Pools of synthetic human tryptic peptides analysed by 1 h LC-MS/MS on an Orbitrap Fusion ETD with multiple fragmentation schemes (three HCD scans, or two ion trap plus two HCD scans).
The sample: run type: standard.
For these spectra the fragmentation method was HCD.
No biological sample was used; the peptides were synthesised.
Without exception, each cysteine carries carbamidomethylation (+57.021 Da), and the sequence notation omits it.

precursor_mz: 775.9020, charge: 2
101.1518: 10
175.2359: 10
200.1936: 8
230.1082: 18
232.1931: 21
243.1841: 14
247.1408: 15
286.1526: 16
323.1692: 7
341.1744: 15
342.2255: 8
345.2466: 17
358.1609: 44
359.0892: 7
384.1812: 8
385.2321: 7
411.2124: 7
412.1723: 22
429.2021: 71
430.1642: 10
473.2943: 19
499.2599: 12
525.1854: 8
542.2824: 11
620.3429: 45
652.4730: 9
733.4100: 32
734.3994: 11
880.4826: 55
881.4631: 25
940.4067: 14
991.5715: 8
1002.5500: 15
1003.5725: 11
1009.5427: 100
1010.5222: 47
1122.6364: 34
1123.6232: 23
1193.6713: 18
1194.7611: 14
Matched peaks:
620.3429	y5
1009.5427	y8
1122.6364	y9
1193.6713	y10
Putative peptide: DNQAIEFLFQLGR
Chance of being right: 90%
Competing matches: none in contention
PTMs: none
Molecular formula: C70H107N19O21
Error: +0.4 ppm
Explained intensity: 23%
Bond coverage: 4 of 12
Order taken from the database: D1-Q3, E6-L8, F9-R13